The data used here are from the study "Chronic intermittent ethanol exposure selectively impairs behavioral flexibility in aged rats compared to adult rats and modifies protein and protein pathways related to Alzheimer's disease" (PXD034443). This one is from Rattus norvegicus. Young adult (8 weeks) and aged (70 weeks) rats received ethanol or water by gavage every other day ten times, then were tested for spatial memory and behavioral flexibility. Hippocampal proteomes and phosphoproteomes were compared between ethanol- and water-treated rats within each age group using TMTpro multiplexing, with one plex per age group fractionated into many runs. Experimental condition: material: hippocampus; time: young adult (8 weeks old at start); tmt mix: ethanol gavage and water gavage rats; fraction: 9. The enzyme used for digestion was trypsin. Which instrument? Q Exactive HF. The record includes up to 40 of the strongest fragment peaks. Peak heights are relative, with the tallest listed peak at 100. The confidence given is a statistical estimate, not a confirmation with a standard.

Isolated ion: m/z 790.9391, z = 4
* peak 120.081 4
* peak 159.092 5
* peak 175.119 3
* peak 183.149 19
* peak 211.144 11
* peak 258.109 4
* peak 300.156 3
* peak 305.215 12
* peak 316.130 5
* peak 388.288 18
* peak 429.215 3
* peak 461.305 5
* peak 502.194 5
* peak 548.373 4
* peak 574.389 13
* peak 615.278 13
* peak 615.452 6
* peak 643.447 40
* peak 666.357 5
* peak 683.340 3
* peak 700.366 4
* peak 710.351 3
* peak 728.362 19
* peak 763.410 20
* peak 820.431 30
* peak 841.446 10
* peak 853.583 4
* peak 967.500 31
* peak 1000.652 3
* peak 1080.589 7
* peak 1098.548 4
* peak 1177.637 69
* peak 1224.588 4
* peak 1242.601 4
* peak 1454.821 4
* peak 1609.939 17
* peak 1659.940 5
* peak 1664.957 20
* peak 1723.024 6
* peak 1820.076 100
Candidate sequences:
  IGEWELIQESGVPLK[TMTpro]PLFGPGYTGIR (prob. 0.99)
Modified residues: a TMTpro tag on K15
Calculated mass: 3159.7293 Da
Error: -0.6 ppm
Bond coverage: 16 of 25
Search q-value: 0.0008
Source protein: Ubiquitin carboxyl-terminal hydrolase (Usp5, A6ILL7)
Residues: 304-329
Taxon: Rattus norvegicus
Measured neutral mass: 3159.727 Da
Assigned peaks:
* peak 120.081 4 <imm(F)>
* peak 159.092 5 <imm(W)>
* peak 175.119 3 <y1>
* peak 183.149 19 <internal PL-CO>
* peak 211.144 11 <internal PL>
* peak 258.109 4 <internal QE>
* peak 300.156 3 <b3>
* peak 305.215 12 <tag ion>
* peak 316.130 5 <internal EW>
* peak 388.288 18 <none>
* peak 429.215 3 <internal WEL>
* peak 461.305 5 <none>
* peak 502.194 5 <internal GEWE>
* peak 548.373 4 <none>
* peak 574.389 13 <none>
* peak 615.278 13 <b5>
* peak 615.452 6 <none>
* peak 643.447 40 <internal PLK[TMTpro]>
* peak 666.357 5 <y6>
* peak 683.340 3 <none>
* peak 700.366 4 <a6>
* peak 710.351 3 <b6-H2O>
* peak 728.362 19 <b6>
* peak 763.410 20 <y7>
* peak 820.431 30 <y8>
* peak 841.446 10 <b7>
* peak 853.583 4 <internal PLK[TMTpro]PL>
* peak 967.500 31 <y9>
* peak 1000.652 3 <internal PLK[TMTpro]PLF>
* peak 1080.589 7 <y10>
* peak 1098.548 4 <b9>
* peak 1177.637 69 <y11>
* peak 1224.588 4 <b11-H2O>
* peak 1242.601 4 <b11>
* peak 1454.821 4 <none>
* peak 1609.939 17 <y12>
* peak 1659.940 5 <none>
* peak 1664.957 20 <none>
* peak 1723.024 6 <y13>
* peak 1820.076 100 <y14>